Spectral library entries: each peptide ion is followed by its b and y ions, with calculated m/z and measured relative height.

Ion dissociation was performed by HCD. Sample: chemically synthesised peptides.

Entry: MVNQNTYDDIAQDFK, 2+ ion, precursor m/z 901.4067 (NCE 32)
147.1128 250 y1+
231.1162 654 b2+
294.1812 791 y2+
345.1591 419 b3+
409.2082 559 y3+
473.2177 142 b4+
537.2667 425 y4+
587.2606 75 b5+
608.3038 999 y5+
688.3083 57 b6+
721.3879 392 y6+
786.3522 18 y13++
836.4149 343 y7+
951.4418 548 y8+
966.3986 15 b8+
1114.5051 527 y9+
1215.5529 407 y10+
1329.5957 402 y11+
1457.6543 47 y12+
1571.6973 82 y13+

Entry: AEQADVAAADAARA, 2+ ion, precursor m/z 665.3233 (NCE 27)
201.0870 202 b2+
246.1561 47 y2+
317.1932 37 y3+
329.1456 378 b3+
388.2303 126 y4+
400.1827 157 b4+
503.2572 187 y5+
515.2096 188 b5+
565.2834 151 y12++
574.2944 333 y6+
614.2780 197 b6+
620.7994 28 b13++
629.8047 11 y13++
645.3315 560 y7+
685.3151 100 b7+
716.3686 999 y8+
756.3522 51 b8+
815.4370 266 y9+
827.3893 19 b9+
930.4639 412 y10+
942.4163 7 b10+
1001.5010 330 y11+
1013.4534 4 b11+
1084.4906 4 b12+
1129.5596 75 y12+

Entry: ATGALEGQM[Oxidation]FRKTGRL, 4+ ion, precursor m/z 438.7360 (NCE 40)
132.1019 115 y1+
173.0921 731 b2+
230.1135 841 b3+
288.2030 28 y2+
301.1506 163 b4+
345.2245 345 y3+
365.7378 148 y6++
403.8889 22 y10+++
414.2347 92 b5+
439.2720 565 y7++
446.2722 411 y4+
508.2768 519 y13+++
512.7897 227 y8++
574.3671 594 y5+
576.8190 100 y9++
605.3297 869 y10++
669.8510 999 y11++
726.3930 139 y12++

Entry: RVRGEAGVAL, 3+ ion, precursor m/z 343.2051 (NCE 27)
132.1019 383 y1+
203.1390 113 y2+
206.6426 5 b3++
235.1533 2 b4++
299.6746 31 b5++
335.1932 16 b6++
363.7039 496 b7++
413.2381 999 b8++
448.7567 757 b9++
669.3791 3 b6+
726.4006 59 b7+
825.4689 48 b8+

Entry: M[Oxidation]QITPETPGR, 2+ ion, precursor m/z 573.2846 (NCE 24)
276.1013 624 b2+
328.6718 41 y6++
329.1932 151 y3+
379.1956 26 y7++
389.1853 533 b3+
430.2408 81 y4+
490.2330 405 b4+
499.7669 7 y9++
559.2834 9 y5+
656.3362 999 y6+
716.3284 27 b6+
757.3839 968 y7+
817.3760 59 b7+
870.4680 585 y8+
998.5266 32 y9+

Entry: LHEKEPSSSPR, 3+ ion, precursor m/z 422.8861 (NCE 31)
251.1503 293 b2+
315.6639 524 y6++
359.2037 277 y3+
446.2358 731 y4+
533.2678 876 y5+
630.3206 999 y6+
759.3632 390 y7+

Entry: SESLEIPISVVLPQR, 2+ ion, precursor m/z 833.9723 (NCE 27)
175.1190 6 y1+
217.0819 28 b2+
303.1775 2 y2+
304.1139 46 b3+
400.2303 121 y3+
417.1980 27 b4+
504.8137 34 y9++
513.3143 54 y4+
546.2406 162 b5+
561.3557 25 y10++
612.3828 41 y5+
659.3246 77 b6+
711.4512 23 y6+
756.3774 8 b7+
798.4832 55 y7+
869.4615 6 b8+
911.5673 16 y8+
956.4935 5 b9+
1008.6201 999 y9+
1055.5619 4 b10+
1121.7041 107 y10+
1154.6304 11 b11+
1250.7467 68 y11+
1267.7144 6 b12+
1363.8308 7 y12+
1450.8628 10 y13+

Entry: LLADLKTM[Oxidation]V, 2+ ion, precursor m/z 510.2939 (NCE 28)
118.0863 10 y1+
227.1754 495 b2+
265.1216 12 y2+
298.2125 45 b3+
366.1693 62 y3+
397.2098 8 y7++
413.2395 42 b4+
451.7544 12 b8++
453.7519 36 y8++
494.2643 99 y4+
526.3235 6 b5+
607.3484 215 y5+
654.4185 2 b6+
722.3753 225 y6+
755.4662 9 b7+
793.4124 999 y7+
902.5016 10 b8+
906.4965 117 y8+

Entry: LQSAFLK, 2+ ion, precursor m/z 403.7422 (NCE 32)
147.1128 565 y1+
242.1499 253 b2+
260.1969 615 y2+
329.1819 22 b3+
407.2653 339 y3+
478.3024 131 y4+
547.2875 36 b5+
565.3344 999 y5+
693.3930 272 y6+